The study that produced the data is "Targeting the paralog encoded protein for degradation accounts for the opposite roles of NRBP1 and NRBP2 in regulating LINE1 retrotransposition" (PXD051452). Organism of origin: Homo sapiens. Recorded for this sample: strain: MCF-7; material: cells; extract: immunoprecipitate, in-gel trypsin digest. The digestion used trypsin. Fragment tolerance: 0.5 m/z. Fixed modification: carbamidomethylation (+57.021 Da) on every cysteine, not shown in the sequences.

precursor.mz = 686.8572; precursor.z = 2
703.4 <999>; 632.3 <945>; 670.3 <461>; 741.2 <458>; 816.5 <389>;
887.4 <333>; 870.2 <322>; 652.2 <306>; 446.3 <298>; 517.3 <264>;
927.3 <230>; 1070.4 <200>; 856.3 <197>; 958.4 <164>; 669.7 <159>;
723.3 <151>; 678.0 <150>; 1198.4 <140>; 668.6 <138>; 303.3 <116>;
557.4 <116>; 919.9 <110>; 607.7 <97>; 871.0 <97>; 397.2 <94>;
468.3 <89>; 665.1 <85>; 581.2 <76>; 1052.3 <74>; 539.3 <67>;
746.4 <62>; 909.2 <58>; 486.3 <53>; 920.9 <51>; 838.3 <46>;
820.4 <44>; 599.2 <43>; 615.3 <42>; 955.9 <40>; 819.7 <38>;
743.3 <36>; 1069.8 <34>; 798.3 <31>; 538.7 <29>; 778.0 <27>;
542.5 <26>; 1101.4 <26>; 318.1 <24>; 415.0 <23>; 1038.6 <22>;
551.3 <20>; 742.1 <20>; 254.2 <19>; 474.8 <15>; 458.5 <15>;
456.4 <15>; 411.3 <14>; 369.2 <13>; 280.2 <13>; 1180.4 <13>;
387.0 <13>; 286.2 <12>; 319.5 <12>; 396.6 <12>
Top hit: ASLE[+14.0157]AAIADAE[+14.0157]QR [90%]
Modified residues: methylation on E4 and methylation on E11
Formula: C57H97N17O22
Calculated monoisotopic mass: 1371.6994 Da
Share of listed intensity explained: 79%
Stretches of unproven order: A1-S2
Fragment annotation: 703.4 -> y_6, 632.3 -> y_5, 670.3 -> b_7, 741.2 -> b_8, 816.5 -> y_7, 887.4 -> y_8, 652.2 -> b_7-H2O, 446.3 -> y_3, 517.3 -> y_4, 927.3 -> b_10, 1070.4 -> b_11, 856.3 -> b_9, 958.4 -> y_9, 723.3 -> b_8-H2O, 678.0 -> precursor-H2O++, 1198.4 -> b_12, 303.3 -> y_2, 557.4 -> b_6, 607.7 -> y_11++, 397.2 -> b_4-H2O, 468.3 -> b_5-H2O, 539.3 -> b_6-H2O, 486.3 -> b_5, 838.3 -> b_9-H2O, 615.3 -> y_5-NH3, 798.3 -> y_7-H2O, 1101.4 -> y_10, 415.0 -> b_4, 551.3 -> y_10++, 742.1 -> b_8 iso1